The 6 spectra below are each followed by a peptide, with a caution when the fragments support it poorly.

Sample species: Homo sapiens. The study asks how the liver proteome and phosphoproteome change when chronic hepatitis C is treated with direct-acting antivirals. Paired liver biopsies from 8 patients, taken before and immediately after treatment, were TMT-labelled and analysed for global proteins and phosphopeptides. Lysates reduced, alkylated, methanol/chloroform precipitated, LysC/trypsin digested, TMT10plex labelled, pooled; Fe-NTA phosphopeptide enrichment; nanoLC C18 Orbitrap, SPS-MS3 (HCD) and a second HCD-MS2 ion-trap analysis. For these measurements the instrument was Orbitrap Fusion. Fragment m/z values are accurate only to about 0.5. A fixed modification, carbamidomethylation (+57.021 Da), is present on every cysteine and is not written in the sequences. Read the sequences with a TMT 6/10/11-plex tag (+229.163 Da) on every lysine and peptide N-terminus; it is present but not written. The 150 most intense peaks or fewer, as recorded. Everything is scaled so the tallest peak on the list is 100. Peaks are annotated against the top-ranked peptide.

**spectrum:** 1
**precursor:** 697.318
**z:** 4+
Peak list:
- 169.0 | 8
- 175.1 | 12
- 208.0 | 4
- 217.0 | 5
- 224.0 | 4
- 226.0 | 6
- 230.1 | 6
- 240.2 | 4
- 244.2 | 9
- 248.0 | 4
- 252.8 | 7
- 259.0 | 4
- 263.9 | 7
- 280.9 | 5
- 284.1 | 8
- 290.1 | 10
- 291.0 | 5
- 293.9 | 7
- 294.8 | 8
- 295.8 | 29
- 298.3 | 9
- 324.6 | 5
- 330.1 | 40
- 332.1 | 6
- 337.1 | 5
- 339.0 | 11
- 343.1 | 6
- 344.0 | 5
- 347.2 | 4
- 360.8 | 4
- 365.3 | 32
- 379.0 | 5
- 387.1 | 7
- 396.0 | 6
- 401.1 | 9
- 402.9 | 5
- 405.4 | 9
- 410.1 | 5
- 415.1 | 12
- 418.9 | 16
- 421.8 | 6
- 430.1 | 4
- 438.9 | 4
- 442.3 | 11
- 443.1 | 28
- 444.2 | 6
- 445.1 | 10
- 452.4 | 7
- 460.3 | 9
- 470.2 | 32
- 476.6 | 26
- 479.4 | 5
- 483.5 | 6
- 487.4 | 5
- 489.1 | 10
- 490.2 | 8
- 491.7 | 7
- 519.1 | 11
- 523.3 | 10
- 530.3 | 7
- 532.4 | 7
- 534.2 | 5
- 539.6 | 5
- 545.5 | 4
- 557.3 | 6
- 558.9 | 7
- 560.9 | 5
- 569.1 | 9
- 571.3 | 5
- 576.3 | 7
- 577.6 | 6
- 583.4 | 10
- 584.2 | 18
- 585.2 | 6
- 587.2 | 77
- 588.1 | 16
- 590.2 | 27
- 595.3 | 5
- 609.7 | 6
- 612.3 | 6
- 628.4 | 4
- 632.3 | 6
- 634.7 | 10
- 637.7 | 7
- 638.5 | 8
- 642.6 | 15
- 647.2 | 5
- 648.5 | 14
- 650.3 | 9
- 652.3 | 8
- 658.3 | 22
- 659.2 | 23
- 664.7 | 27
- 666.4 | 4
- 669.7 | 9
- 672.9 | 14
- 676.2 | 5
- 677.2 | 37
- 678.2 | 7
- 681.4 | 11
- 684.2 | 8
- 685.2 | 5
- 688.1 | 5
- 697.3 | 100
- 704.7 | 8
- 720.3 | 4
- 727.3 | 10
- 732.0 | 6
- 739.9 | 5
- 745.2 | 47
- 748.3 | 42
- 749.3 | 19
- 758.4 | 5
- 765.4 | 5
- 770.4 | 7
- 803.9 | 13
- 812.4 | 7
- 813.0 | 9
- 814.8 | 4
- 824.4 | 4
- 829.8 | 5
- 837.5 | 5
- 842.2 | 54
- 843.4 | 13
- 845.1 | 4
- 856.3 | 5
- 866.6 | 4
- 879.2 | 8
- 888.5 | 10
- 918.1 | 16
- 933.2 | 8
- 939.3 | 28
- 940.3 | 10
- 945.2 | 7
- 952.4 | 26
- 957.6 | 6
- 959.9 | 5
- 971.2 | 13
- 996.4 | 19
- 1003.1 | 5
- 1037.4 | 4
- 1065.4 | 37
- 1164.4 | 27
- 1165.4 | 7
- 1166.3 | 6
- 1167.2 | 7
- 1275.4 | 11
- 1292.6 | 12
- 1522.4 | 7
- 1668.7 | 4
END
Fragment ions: 175.1 y1, 290.1 y2, 490.2 y4, 587.2 y5, 658.3 y6, 745.2 y7, 842.2 y8, 421.8 y8^2, 939.3 y9, 470.2 y9^2, 996.4 y10, 918.1 y17^2, 443.1 b2, 590.2 b3, 677.2 b4, 748.3 b5, 952.4 b7, 659.2 b4-H2O, 415.1 a2, 720.3 a5, 330.1 y6^2 or b4-H2O^2, 672.9 parent-H3PO4^4, 444.2 b2 13C, 588.1 y5 13C, 678.2 b4 13C, 749.3 b5 13C, 843.4 y8 13C, 940.3 y9 13C
ID: NVM[Oxidation]SAFGLTDDQVS[Phospho]GPPSAPAEDR - likely; or NVM[Oxidation]SAFGLT[Phospho]DDQVSGPPSAPAEDR - long shot
From protein: Protein TFG (TFG, Q92734) | Protein's organism: Homo sapiens | Measured neutral mass: 2785.243 Da

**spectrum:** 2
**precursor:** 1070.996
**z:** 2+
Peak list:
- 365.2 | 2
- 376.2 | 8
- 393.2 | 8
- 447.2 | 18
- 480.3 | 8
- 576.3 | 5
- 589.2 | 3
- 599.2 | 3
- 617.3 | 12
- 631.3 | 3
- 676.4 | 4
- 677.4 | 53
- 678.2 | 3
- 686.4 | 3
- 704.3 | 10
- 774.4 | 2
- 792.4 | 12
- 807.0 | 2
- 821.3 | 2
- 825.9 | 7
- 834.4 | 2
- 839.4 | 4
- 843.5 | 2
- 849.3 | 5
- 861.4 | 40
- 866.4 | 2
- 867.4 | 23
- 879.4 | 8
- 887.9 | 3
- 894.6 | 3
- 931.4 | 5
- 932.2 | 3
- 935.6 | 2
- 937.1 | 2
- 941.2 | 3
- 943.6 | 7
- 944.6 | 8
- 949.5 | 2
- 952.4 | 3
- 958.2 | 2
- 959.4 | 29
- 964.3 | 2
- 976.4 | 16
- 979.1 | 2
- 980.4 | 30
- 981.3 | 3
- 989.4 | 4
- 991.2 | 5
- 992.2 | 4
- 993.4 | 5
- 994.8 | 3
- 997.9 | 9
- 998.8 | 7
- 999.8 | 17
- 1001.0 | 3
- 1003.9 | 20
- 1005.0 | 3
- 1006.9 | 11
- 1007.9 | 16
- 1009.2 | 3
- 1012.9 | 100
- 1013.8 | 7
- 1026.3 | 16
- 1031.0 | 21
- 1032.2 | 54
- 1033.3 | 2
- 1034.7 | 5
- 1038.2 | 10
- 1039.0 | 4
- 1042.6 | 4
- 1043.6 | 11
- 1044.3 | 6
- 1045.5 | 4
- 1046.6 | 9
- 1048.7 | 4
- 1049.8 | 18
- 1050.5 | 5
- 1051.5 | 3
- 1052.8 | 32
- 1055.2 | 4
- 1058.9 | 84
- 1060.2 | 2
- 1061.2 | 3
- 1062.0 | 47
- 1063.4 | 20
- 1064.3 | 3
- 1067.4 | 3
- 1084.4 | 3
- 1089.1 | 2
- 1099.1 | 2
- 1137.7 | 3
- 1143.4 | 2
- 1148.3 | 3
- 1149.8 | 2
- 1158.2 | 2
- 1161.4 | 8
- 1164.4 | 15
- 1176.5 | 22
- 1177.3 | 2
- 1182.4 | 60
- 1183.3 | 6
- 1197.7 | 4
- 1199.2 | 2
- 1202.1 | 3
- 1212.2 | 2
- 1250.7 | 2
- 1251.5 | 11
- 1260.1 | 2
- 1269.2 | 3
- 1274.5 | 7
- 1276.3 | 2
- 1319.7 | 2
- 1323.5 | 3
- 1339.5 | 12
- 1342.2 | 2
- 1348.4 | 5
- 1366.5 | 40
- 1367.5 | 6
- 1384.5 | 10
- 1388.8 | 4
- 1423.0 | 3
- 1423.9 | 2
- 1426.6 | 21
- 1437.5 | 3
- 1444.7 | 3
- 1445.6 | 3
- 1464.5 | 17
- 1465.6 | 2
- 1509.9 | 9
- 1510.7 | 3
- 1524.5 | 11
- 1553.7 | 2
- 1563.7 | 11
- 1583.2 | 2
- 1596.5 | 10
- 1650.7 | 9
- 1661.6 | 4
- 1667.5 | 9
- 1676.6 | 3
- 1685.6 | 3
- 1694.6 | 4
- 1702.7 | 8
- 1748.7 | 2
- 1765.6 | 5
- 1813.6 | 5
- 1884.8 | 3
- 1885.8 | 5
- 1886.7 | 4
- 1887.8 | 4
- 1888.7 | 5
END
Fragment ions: 376.2 y1, 447.2 y2, 576.3 y3, 677.4 y4, 792.4 y5, 959.4 y6, 1161.4 y8, 1274.5 y9, 1437.5 y10, 1524.5 y11, 1661.6 y12, 1748.7 y13, 393.2 b1, 480.3 b2, 617.3 b3, 704.3 b4, 867.4 b5, 980.4 b6, 1067.4 b7, 1182.4 b8, 1464.5 b10, 1694.6 b12, 1765.6 b13, 774.4 y5-H2O, 861.4 y6-H3PO4, 976.4 y7-H3PO4, 1063.4 y8-H3PO4, 1143.4 y8-H2O, 1176.5 y9-H3PO4, 1339.5 y10-H3PO4, 1426.6 y11-H3PO4, 1563.7 y12-H3PO4, 1650.7 y13-H3PO4, 599.2 b3-H2O, 849.3 b5-H2O, 1164.4 b8-H2O, 1251.5 b9-H3PO4, 1366.5 b10-H3PO4, 1596.5 b12-H3PO4, 1676.6 b12-H2O, 1667.5 b13-H3PO4, 365.2 a1, 676.4 a4, 839.4 a5, 952.4 a6, 1062.0 parent-H2O^2, 678.2 y4 13C, 981.3 b6 13C, 1064.3 y8-H3PO4 13C, 1177.3 y9-H3PO4 13C, 1183.3 b8 13C, 1367.5 b10-H3PO4 13C, 1465.6 b10 13C
ID: YSHSYLSDS[Phospho]DTEAK - near certain
Modifications: phosphorylation on S9 | Calculated monoisotopic mass: 2139.9767 Da | From protein: Unconventional myosin-XVIIIa (MYO18A, Q92614) | Protein's organism: Homo sapiens | Measured neutral mass: 2139.977 Da | Stretches of unproven order: none

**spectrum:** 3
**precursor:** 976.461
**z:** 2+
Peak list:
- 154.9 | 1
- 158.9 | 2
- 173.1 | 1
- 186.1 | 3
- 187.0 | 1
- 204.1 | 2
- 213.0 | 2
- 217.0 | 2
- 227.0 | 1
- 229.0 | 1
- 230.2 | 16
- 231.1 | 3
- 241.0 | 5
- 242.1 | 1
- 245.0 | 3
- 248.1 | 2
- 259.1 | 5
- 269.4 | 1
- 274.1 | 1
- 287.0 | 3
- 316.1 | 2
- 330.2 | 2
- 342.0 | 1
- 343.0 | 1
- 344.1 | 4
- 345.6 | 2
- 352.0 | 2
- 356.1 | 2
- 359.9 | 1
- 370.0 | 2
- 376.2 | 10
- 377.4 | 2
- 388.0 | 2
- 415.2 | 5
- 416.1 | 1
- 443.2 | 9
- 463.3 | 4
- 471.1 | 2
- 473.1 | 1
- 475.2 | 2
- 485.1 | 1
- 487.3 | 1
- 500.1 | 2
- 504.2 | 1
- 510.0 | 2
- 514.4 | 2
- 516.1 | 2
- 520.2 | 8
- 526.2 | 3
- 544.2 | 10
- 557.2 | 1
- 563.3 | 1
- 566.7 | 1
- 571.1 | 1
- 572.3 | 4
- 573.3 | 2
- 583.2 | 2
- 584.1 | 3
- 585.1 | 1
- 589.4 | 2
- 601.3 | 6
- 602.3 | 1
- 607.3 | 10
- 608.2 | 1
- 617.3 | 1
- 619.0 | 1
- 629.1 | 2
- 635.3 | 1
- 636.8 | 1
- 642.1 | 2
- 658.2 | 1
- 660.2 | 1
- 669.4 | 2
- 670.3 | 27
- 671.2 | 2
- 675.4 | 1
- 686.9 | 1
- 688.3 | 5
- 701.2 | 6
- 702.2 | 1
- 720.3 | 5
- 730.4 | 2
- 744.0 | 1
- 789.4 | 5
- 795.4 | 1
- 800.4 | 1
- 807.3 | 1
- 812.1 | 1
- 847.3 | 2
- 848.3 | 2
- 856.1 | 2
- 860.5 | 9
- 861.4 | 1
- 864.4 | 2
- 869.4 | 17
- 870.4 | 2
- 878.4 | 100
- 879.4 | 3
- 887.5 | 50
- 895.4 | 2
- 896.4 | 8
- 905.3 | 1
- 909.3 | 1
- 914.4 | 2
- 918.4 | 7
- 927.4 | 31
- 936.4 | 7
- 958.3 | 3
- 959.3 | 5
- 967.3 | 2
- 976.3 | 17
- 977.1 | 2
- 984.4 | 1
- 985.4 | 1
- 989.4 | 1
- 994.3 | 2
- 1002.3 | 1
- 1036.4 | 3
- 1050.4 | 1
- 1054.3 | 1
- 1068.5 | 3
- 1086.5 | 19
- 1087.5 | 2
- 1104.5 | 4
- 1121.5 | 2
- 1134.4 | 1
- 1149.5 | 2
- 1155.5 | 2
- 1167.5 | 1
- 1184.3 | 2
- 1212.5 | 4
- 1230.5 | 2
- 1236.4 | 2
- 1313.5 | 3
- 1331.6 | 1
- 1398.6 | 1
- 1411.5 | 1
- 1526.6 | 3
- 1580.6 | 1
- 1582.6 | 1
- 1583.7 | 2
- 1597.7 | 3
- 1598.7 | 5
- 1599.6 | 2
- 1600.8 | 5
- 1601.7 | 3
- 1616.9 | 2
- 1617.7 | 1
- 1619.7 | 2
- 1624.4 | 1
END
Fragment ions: 376.2 y1, 463.3 y2, 520.2 y3, 607.3 y4, 720.3 y5, 887.5 y6, 344.1 b2, 443.2 b3, 601.3 b5, 789.4 y6-H3PO4, 869.4 y6-H2O, 860.5 y7-H3PO4, 1086.5 y9-H3PO4, 526.2 b4-H2O, 670.3 b6-H3PO4, 847.3 b7-H2O, 896.4 b8-H3PO4, 259.1 a1, 415.2 a3, 544.2 b4 or y8^2, 927.4 parent-H3PO4^2, 377.4 y1 13C, 602.3 b5 13C, 608.2 y4 13C, 671.2 b6-H3PO4 13C, 861.4 y7-H3PO4 13C
ID: GGVTGS[Phospho]PEAS[Phospho]ISGSK - very likely; or GGVTGS[Phospho]PEASIS[Phospho]GSK - long shot
Modifications: phosphorylation on S6 and phosphorylation on S10 | Calculated monoisotopic mass: 1950.9106 Da | From protein: Neuroblast differentiation-associated protein AHNAK (AHNAK, Q09666) | Protein's organism: Homo sapiens | Measured neutral mass: 1950.907 Da | Stretches of unproven order: G1-G2, T4-G5, S6-A9

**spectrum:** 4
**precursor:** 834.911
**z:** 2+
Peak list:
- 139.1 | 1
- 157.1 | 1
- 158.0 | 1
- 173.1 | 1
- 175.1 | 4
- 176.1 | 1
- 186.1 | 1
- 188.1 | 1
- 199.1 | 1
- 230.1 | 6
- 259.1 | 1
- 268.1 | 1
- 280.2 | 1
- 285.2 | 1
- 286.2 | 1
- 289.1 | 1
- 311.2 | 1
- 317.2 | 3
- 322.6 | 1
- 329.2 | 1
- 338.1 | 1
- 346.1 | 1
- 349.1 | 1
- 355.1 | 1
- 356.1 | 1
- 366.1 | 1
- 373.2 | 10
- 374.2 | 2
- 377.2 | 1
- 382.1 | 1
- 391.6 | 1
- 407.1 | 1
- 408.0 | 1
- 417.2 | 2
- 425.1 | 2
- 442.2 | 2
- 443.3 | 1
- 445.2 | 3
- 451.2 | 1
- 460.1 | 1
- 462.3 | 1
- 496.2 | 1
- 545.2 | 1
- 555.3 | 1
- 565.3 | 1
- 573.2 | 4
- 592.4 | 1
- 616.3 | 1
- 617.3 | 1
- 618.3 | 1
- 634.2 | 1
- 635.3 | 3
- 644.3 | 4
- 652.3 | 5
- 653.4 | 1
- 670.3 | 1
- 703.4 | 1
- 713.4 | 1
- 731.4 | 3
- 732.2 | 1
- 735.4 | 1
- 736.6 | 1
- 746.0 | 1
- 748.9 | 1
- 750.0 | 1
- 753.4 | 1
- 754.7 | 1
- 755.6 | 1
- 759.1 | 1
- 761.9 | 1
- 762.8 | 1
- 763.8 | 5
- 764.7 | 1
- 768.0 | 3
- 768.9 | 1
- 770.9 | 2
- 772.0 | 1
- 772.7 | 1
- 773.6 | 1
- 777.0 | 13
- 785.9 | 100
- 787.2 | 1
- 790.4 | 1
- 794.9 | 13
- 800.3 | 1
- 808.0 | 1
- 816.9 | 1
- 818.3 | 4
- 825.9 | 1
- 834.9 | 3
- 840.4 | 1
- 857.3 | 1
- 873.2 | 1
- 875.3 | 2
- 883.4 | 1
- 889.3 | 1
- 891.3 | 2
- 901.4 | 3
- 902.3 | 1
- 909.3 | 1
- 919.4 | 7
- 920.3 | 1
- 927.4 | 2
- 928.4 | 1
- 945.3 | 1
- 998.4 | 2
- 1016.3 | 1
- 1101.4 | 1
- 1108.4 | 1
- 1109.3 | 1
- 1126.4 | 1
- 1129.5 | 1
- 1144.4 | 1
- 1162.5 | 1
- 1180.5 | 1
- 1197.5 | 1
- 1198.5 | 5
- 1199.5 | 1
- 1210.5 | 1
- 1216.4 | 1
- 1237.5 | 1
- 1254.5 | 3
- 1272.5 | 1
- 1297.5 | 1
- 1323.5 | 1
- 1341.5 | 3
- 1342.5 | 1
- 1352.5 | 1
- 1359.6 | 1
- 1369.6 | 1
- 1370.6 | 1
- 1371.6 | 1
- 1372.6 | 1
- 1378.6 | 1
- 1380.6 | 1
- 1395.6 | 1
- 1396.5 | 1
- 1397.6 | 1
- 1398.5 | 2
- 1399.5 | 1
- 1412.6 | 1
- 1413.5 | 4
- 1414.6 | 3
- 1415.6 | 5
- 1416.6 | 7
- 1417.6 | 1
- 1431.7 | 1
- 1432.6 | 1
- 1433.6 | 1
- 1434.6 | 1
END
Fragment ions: 175.1 y1, 373.2 y3, 317.2 b1, 374.2 b2, 445.2 b3, 573.2 b4, 644.3 b5, 731.4 b6, 818.3 b7, 919.4 b8, 635.3 y5-H2O, 652.3 y6-H3PO4, 927.4 y9-H3PO4, 1254.5 y13-H3PO4, 901.4 b8-H2O, 1198.5 b11-H3PO4, 891.3 a8, 785.9 parent-H3PO4^2, 653.4 y6-H3PO4 13C, 732.2 b6 13C, 902.3 b8-H2O 13C, 928.4 y9-H3PO4 13C, 1199.5 b11-H3PO4 13C
ID: SGAQASSTPLS[Phospho]PTR - near certain
Modifications: phosphorylation on S11 | Calculated monoisotopic mass: 1667.8083 Da | From protein: Prelamin-A/C (LMNA, P02545) | Protein's organism: Homo sapiens | Measured neutral mass: 1667.807 Da | Stretches of unproven order: P9-S11, P12-T13

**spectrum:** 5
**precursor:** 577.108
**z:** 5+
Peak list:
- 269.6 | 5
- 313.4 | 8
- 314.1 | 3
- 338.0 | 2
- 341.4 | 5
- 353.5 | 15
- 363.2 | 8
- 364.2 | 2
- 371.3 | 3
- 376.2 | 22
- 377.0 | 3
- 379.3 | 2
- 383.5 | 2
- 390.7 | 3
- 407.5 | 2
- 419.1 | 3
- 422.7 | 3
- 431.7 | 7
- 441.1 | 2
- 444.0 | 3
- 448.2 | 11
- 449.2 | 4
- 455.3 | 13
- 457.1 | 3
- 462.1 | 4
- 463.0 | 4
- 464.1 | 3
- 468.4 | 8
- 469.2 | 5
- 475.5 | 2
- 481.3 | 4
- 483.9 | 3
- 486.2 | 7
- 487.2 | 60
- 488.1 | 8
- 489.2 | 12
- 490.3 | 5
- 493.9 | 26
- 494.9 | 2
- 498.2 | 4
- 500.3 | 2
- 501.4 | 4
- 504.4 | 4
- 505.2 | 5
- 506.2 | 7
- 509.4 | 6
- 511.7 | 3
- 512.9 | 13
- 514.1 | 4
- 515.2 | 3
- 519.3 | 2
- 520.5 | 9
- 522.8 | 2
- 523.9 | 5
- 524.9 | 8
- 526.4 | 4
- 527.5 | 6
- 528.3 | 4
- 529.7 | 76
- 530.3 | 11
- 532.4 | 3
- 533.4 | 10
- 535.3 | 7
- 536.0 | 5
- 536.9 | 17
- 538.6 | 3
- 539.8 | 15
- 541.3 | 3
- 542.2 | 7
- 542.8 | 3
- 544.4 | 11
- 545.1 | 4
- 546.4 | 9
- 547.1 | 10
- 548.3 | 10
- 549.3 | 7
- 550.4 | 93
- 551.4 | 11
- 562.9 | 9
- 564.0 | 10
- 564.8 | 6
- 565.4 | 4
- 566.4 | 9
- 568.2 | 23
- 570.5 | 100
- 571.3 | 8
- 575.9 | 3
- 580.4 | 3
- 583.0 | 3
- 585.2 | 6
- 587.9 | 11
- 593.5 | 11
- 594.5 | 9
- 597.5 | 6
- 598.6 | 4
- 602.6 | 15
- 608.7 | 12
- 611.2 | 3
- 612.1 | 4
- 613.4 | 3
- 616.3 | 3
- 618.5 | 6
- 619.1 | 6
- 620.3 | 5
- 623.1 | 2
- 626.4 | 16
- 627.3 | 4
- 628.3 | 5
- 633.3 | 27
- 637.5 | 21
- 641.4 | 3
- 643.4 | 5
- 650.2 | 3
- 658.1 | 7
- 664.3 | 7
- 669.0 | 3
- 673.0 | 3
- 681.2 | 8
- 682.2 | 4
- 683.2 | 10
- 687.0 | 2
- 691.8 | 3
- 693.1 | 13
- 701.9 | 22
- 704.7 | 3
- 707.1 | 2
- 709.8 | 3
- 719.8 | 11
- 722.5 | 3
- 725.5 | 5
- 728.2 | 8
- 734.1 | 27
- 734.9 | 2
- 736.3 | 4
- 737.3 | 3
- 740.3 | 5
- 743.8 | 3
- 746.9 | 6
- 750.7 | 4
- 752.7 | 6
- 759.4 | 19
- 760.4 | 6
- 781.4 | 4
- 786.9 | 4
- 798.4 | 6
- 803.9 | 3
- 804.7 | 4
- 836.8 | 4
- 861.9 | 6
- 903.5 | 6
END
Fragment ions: 376.2 y1, 489.2 y2, 626.4 y3, 725.5 y4, 363.2 y4^2, 529.7 y7^2, 637.5 y9^2, 759.4 y11^2, 539.8 y12^3, 633.3 b9^2, 487.2 b3-H3PO4, 681.2 b5-H3PO4, 701.9 y10^2 or y16^3, 377.0 y1 13C, 488.1 b3-H3PO4 13C, 490.3 y2 13C, 627.3 y3 13C
ID: SS[Phospho]TPPLHVHVDENTPVHVHIK - toss-up; or S[Phospho]STPPLHVHVDENTPVHVHIK - long shot; or SST[Phospho]PPLHVHVDENTPVHVHIK - long shot
Measured neutral mass: 2880.504 Da

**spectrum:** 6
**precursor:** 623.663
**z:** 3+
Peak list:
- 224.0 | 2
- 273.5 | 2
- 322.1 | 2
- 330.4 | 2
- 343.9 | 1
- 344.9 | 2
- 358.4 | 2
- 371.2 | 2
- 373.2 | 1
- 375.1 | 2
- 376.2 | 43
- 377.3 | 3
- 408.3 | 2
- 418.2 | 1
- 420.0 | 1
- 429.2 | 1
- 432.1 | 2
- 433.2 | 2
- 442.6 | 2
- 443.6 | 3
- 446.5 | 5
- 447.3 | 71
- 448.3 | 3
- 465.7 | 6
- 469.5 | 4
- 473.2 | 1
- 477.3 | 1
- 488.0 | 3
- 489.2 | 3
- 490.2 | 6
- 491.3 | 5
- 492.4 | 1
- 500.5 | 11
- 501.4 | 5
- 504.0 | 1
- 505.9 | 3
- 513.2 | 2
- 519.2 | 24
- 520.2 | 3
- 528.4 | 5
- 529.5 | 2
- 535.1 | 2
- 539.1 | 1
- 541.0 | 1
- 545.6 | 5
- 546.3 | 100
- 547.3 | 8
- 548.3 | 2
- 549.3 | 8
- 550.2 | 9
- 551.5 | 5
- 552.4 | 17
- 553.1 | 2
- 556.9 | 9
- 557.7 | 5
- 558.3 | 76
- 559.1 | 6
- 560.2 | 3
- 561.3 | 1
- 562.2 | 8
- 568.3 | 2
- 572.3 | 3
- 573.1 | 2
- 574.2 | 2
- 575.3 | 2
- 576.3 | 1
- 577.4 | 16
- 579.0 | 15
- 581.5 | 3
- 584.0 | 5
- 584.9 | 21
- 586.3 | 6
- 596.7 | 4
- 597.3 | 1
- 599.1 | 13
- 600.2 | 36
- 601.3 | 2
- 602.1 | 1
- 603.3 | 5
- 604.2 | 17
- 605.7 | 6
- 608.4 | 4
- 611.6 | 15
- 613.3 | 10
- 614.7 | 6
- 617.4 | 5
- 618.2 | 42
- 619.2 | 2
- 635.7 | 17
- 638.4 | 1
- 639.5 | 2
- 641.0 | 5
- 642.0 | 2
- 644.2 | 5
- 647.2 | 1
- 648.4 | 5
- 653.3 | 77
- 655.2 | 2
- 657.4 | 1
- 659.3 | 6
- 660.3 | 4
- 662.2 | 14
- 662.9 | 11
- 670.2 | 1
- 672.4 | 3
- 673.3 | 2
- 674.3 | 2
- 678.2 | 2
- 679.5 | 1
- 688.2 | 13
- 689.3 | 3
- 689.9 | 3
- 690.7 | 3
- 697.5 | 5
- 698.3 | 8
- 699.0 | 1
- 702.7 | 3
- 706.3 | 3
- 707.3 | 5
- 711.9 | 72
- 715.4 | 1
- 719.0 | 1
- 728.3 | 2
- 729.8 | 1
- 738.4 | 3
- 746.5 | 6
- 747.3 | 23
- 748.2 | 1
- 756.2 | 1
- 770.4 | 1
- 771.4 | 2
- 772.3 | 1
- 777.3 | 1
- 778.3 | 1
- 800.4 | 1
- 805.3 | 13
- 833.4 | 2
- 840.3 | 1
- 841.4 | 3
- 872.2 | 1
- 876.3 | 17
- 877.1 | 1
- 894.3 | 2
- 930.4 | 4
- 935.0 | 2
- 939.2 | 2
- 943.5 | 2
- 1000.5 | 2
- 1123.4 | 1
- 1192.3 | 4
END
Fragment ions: 376.2 y1, 447.3 y2, 546.3 y3, 746.5 y5, 465.7 y7^2, 549.3 y8^2, 432.1 b2, 519.2 b3, 618.2 b4, 562.2 b9^2, 662.2 b11^2, 711.9 b12^2, 747.3 b13^2, 500.5 y8-H3PO4^2, 577.4 y10-H3PO4^2, 600.2 b4-H2O, 841.4 b7-H3PO4, 556.9 b10-H3PO4^2, 613.3 b11-H3PO4^2, 653.3 b11-H2O^2, 698.3 b13-H3PO4^2 or b5-NH3, 377.3 y1 13C, 448.3 y2 13C, 520.2 b3 13C, 547.3 y3 13C, 601.3 b4-H2O 13C, 619.2 b4 13C
ID: DSSVPGS[Phospho]PSSIVAK - very likely
Modifications: phosphorylation on S7 | Calculated monoisotopic mass: 1867.9698 Da | From protein: Dematin (DMTN, Q08495) | Protein's organism: Homo sapiens | Measured neutral mass: 1867.967 Da | Stretches of unproven order: D1-S2, P5-G6, P8-S9, S10-I11